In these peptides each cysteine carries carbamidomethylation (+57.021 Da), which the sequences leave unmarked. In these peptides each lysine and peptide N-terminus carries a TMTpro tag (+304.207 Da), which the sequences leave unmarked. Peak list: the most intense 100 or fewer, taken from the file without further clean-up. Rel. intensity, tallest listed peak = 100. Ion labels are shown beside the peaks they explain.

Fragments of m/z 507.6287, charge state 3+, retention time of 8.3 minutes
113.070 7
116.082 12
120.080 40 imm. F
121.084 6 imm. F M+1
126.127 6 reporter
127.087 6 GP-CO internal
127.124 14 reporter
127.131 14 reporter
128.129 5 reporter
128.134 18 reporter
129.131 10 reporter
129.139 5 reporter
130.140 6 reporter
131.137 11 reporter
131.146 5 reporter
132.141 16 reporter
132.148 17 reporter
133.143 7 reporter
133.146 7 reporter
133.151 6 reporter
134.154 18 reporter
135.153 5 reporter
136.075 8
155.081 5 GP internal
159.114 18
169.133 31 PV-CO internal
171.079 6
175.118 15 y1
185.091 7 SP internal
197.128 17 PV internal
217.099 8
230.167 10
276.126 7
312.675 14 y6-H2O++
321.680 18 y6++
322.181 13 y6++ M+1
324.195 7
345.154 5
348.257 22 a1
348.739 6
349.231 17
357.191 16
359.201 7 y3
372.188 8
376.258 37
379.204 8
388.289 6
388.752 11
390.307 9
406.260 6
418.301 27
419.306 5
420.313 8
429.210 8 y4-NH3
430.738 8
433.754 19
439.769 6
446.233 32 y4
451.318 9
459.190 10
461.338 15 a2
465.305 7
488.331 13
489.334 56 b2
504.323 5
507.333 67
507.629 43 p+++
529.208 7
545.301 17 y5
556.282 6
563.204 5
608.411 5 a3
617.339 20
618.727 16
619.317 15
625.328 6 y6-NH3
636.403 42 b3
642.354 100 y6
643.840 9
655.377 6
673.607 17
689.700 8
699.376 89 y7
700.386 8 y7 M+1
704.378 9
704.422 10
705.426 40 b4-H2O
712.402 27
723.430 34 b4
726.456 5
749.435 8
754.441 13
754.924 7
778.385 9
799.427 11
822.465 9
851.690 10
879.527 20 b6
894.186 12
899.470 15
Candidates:
1. AIFSVGPVSPSR, 98%
Formula: C63[13C]7H114N16[15N]2O19
Calculated monoisotopic mass: 1519.8683 Da
Precursor neutral mass: 1519.864 Da

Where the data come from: This sample is of Homo sapiens origin. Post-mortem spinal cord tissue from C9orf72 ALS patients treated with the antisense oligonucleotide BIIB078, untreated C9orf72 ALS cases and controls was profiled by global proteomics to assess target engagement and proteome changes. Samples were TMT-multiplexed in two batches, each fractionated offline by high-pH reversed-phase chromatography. Recorded for this sample: run type: fraction series; material: spinal cord tissue; extract: high-pH reversed-phase peptide fraction; fraction: 24. Proteins were proteolysed with trypsin. Mass spectrometer: Orbitrap Astral. Fragmentation method: HCD.